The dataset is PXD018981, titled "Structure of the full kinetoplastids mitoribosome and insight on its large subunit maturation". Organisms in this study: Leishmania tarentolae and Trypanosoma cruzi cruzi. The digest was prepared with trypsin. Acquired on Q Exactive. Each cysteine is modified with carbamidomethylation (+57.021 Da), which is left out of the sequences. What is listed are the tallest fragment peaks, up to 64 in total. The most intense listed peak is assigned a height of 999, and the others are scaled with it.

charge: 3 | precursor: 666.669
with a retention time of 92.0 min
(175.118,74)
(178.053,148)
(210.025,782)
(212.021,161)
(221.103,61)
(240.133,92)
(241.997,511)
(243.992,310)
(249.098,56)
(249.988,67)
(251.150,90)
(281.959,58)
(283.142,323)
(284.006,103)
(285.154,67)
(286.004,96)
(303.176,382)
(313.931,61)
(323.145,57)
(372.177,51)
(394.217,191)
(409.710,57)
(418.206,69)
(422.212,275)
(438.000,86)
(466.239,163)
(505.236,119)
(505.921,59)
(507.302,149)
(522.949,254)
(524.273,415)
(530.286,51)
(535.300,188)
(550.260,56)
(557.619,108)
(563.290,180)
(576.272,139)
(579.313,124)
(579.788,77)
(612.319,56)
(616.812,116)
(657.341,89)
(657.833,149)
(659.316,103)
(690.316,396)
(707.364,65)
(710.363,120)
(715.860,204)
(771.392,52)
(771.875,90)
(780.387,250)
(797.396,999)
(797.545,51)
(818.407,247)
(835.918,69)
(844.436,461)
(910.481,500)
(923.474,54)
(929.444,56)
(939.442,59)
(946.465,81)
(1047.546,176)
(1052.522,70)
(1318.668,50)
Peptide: YFKELEELQKNASN(deam)GAR
P(correct): 0.99
Calculated monoisotopic mass: 1996.9854 Da
Cleavages seen: 13 of 16
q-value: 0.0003
Peaks accounted for: y1 175.118, y3 303.176, y4 418.206, y5 505.236, y6 576.272, y7 690.316, y8 818.407, y8^2+ 409.710, y9 946.465, y10^2+ 530.286, y12^2+ 659.316, y13^2+ 715.860, y14^2+ 780.387, y15^2+ 844.436, y15^3+ 563.290, b7 939.442, b8 1052.522, y9-17 929.444, y13-17^2+ 707.364, y14-18^2+ 771.392, y14-17^2+ 771.875, y15-17^2+ 835.918, b3-17 422.212, b4-18 550.260, a2 283.142, internal-ELE 372.177